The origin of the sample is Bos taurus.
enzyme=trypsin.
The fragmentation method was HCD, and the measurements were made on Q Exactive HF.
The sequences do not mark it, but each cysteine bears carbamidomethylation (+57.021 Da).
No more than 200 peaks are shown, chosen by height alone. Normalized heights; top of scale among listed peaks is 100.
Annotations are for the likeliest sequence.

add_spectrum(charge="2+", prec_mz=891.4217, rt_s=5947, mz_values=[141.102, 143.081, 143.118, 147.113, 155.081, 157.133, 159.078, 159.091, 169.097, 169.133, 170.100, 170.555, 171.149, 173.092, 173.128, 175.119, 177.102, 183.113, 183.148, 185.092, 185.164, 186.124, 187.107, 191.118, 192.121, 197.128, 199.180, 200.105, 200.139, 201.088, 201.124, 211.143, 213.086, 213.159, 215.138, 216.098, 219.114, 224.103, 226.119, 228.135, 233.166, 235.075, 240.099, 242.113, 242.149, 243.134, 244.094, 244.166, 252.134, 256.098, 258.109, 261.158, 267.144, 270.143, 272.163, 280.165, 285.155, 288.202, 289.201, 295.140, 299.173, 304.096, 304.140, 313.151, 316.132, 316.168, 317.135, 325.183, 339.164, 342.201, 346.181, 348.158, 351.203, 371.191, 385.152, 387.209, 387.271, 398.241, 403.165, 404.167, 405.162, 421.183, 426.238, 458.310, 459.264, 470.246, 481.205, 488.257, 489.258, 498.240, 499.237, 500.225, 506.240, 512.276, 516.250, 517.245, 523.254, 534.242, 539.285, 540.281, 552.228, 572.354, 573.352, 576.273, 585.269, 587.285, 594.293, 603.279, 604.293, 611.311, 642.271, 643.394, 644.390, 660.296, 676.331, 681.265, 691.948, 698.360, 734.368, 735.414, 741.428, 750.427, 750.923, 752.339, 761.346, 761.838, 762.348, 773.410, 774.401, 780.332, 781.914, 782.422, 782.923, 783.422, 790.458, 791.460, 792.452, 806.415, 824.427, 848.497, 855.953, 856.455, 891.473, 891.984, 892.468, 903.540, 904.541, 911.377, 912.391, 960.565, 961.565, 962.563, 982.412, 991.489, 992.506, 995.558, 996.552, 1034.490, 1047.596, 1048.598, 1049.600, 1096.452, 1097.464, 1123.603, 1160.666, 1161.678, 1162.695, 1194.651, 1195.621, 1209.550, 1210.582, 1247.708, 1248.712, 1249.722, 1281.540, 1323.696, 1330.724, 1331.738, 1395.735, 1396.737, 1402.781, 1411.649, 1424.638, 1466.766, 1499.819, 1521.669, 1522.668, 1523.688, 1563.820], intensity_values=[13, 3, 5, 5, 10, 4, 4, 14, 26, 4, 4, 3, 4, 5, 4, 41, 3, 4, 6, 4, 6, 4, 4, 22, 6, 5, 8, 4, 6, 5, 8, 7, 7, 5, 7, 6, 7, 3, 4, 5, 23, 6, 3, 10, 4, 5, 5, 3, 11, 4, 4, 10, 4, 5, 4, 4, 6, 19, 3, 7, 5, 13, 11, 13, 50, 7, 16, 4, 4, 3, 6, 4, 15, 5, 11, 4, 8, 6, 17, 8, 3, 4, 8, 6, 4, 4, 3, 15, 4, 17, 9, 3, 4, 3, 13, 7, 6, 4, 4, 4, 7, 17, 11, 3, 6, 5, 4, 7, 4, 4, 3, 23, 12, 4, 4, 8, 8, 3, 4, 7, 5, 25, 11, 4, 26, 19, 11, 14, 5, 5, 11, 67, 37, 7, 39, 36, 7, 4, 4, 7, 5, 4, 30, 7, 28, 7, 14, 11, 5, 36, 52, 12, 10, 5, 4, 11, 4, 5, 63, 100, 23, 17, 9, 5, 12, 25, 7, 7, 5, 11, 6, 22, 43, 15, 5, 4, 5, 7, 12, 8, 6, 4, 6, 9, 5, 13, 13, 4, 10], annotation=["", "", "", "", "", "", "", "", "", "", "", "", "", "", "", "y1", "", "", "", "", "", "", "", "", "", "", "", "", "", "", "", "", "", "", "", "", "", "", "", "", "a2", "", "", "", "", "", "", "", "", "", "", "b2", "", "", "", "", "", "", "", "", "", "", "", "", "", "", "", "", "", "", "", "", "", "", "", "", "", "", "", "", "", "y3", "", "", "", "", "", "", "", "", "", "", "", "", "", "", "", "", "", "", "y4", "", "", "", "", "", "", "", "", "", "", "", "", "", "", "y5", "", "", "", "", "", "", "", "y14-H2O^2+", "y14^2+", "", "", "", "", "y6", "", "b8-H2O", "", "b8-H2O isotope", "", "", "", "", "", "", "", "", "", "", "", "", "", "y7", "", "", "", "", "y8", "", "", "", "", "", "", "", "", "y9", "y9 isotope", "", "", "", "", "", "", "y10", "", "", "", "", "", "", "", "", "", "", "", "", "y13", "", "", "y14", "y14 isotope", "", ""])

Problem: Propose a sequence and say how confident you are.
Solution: {"FIPGSALNAMVEMMDR": "confident, 99%"}
Probable co-eluting peptide: AFPAM[Oxidation]SLSGLFANAVLR, 2+, precursor 890.97. Ions: b2 219.114 | y2 288.202 | y3 387.271 | y4 458.310 | y5 572.354 | y7 790.458 | y8 903.540 | y9 960.565 | b10 991.489 | y10 1047.596 | y12 1247.708